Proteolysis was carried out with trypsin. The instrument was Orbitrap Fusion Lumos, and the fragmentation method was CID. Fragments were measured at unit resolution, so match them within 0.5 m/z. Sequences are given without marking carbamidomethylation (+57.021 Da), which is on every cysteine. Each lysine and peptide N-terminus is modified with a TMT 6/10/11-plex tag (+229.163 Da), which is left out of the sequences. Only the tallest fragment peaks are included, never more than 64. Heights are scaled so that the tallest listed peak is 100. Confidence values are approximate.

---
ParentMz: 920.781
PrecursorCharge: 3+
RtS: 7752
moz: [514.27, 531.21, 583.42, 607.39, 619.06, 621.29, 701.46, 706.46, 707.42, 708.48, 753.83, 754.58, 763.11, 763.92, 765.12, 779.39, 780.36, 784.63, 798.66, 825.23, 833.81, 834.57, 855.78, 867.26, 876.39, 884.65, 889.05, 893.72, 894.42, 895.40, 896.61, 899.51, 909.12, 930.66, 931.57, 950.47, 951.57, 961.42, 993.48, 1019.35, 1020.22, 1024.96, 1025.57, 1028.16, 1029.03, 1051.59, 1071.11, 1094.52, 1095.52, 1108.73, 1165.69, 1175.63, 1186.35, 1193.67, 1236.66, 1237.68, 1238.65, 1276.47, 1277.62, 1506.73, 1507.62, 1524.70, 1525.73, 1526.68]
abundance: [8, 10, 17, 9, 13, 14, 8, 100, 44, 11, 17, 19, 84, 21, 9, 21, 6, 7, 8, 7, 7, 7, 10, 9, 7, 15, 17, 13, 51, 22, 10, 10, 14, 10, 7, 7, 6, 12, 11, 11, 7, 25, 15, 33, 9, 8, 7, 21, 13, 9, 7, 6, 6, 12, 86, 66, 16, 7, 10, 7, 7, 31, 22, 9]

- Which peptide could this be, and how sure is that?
  ITYVPM(+15.99)TGGAPSM(+15.99)VTVDGTDTETR, 99%

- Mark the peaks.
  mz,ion
621.29,y5
779.39,y7
894.42,y8
993.48,y9
1094.52,y10
1193.67,y11
1524.70,y14
763.11,y14++
798.66,y15++
855.78,y17++
1028.16,y20++
607.39,b3
706.46,b4
950.47,b6
1051.59,b7
1108.73,b8
1165.69,b9
1236.66,b10
784.63,b13++
833.81,b14++
884.65,b15++
876.39,y8-H2O
1175.63,y11-H2O
1506.73,y14-H2O
1507.62,y14-NH3
753.83,y14-H2O++
707.42,b4 isotope
780.36,y7 isotope
895.40,y8 isotope
1095.52,y10 isotope
1237.68,b10 isotope
1525.73,y14 isotope

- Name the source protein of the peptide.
  Tenascin (Tnc, Q80YX1), residues 1651 to 1674.